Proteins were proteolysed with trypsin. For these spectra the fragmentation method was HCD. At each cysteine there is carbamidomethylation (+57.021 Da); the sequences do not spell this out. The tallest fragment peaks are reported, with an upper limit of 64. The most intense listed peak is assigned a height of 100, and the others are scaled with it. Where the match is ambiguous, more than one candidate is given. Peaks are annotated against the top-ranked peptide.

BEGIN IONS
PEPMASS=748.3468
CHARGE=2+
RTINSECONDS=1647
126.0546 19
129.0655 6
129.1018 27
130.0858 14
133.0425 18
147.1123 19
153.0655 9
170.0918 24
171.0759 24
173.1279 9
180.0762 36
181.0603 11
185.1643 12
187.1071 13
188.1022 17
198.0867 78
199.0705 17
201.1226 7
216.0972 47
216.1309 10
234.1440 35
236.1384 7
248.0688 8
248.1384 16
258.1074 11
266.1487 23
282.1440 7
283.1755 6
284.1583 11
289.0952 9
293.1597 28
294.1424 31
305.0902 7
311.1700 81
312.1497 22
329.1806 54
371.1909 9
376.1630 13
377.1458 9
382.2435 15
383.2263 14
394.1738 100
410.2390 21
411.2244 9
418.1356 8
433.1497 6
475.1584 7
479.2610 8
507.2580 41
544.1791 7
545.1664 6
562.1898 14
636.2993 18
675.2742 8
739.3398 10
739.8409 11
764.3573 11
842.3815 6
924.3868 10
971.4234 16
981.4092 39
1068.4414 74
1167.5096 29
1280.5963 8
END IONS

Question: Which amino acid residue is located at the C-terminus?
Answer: Lysine [K].

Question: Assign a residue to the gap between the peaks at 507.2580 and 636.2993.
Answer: Delta = 129.0413; match: glutamate (E) (residue mass 129.0426).

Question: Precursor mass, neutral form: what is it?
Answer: In daltons, 1494.679, from (m/z − 1.00728) × 2.

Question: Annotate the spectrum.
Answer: 147.1123 [y1 +K], 234.1440 [y2 +S], 394.1738 [y3 +C], 507.2580 [y4 +I], 636.2993 [y5 +E], 764.3573 [y6 +Q], 924.3868 [y7 +C], 981.4092 [y8 +G], 1068.4414 [y9 +S], 1167.5096 [y10 +V], 1280.5963 [y11 +I], 216.0972 [b2 +QS], 329.1806 [b3 +I], 129.1018 [y1-H2O], 130.0858 [y1-NH3], 216.1309 [y2-H2O], 376.1630 [y3-H2O], 377.1458 [y3-NH3], 198.0867 [b2-H2O], 199.0705 [b2-NH3], 311.1700 [b3-H2O], 410.2390 [b4-H2O], 411.2244 [b4-NH3], 842.3815 [b8-H2O], 971.4234 [b9-H2O], 188.1022 [a2], 739.3398 [p-H2O²⁺], 173.1279 [SI-CO internal], 187.1071 [VS internal], 201.1226 [SI internal], 248.0688 [CS internal], 258.1074 [QE internal], 289.0952 [CQ internal], 305.0902 [SGC internal], 371.1909 [QEI internal], 418.1356 [CQE internal], 433.1497 [SGCQ internal], 475.1584 [GCQE internal], 133.0425 [Imm-C(cam)], 739.8409 [p-H2O²⁺ 13C]

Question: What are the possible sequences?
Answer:
- QSIVSGCQEICSK (99%)